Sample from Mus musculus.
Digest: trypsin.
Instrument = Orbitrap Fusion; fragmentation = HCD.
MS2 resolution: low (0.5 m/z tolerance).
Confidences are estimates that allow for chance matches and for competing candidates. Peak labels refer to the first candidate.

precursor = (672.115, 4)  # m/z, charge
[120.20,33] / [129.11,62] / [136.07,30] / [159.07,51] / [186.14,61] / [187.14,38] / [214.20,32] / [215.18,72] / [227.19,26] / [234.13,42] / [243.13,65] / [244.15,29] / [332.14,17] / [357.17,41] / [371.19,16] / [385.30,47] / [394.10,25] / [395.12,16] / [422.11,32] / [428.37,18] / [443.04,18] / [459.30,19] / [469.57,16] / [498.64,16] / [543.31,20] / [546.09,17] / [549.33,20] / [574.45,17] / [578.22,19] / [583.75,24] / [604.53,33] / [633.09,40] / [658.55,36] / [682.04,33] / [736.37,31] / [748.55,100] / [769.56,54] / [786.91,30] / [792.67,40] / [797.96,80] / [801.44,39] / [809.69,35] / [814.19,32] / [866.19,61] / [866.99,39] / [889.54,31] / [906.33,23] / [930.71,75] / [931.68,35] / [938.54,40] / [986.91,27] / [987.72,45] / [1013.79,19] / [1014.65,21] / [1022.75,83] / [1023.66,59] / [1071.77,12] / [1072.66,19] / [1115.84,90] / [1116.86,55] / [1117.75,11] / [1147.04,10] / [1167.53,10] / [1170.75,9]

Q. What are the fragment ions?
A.
1115.84: y20++
1022.75: y18++
930.71: y16++
215.18: a2
243.13: b2
129.11: y1-H2O
866.19: y15++
234.13: y2
357.17: b3
792.67: y14++
658.55: y17+++
120.20: immonium F
736.37: y13++
889.54: y8
986.91: y17++
549.33: y5
543.31: b5
1013.79: y18-H2O++
332.14: y3-NH3
1071.77: y10-H2O or y19++

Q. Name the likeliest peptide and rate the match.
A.
  LENVSVALEFLDHESIKLVSIDSK, probability 99%

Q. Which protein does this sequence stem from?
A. Filamin-B (Flnb, Q80X90), residues 77 to 100.

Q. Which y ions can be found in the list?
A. y2, y5, y8, y13, y14, y15, y16, y17, y18 and y20.